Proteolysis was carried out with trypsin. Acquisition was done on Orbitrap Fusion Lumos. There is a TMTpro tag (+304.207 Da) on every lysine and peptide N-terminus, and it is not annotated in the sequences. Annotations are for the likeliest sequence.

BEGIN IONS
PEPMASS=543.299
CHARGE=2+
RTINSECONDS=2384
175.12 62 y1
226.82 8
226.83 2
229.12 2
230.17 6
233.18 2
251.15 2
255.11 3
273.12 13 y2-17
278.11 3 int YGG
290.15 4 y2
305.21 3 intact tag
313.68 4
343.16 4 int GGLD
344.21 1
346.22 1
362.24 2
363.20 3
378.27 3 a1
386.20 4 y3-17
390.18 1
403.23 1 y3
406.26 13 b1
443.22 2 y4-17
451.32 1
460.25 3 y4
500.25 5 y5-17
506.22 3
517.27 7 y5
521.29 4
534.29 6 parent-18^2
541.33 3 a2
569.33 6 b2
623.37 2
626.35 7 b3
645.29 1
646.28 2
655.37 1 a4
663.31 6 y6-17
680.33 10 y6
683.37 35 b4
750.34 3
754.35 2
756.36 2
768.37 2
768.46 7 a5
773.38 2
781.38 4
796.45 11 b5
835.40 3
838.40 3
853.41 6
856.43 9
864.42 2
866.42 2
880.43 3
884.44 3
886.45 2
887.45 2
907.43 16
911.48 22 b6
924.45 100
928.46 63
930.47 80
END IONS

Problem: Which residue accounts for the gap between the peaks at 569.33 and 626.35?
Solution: The difference is 57.02, which corresponds to glycine (G), residue mass 57.02.

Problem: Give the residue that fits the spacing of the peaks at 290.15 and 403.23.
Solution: The two peaks differ by 113.08; this matches leucine or isoleucine (L/I), residue mass 113.08.

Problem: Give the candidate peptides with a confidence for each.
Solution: TYGGLDR (confident)

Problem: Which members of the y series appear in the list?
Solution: y1, y2, y3, y4, y5 and y6.

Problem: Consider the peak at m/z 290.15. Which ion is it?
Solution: For m/z 290.15, the assignment is y2: the last 2 residues (DR), charge 1+.

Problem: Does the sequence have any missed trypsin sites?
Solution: No, none.